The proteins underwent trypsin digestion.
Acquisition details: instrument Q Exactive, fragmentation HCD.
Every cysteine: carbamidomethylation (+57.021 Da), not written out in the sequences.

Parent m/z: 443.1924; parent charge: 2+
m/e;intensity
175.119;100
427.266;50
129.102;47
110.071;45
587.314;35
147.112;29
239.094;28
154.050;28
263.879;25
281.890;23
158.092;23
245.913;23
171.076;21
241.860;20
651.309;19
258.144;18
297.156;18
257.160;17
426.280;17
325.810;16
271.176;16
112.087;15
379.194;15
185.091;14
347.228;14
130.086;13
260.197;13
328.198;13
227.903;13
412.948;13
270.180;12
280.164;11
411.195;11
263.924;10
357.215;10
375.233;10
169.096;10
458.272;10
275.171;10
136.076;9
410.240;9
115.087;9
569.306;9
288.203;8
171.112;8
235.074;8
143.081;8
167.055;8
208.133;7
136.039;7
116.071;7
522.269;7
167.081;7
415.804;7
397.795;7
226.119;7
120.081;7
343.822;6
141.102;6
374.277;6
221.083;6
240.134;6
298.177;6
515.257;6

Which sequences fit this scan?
{"SM[Oxidation]EM[Oxidation]SLR": "99%"}

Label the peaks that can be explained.
  112.087 R-NH3 immonium
  158.092 y1-NH3
  171.076 b2-CH4SO
  175.119 y1
  235.074 b2
  271.176 y2-NH3
  288.203 y2
  375.233 y3
  411.195 precursor-CH4SO²⁺
  458.272 y4-CH4SO
  522.269 y4
  587.314 y5-CH4SO
  651.309 y5

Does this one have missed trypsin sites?
The peptide contains none.

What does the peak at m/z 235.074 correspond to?
m/z 235.074 is b2: the first 2 residues (SM), charge 1+.

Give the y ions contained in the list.
y1, y2, y3, y4 and y5.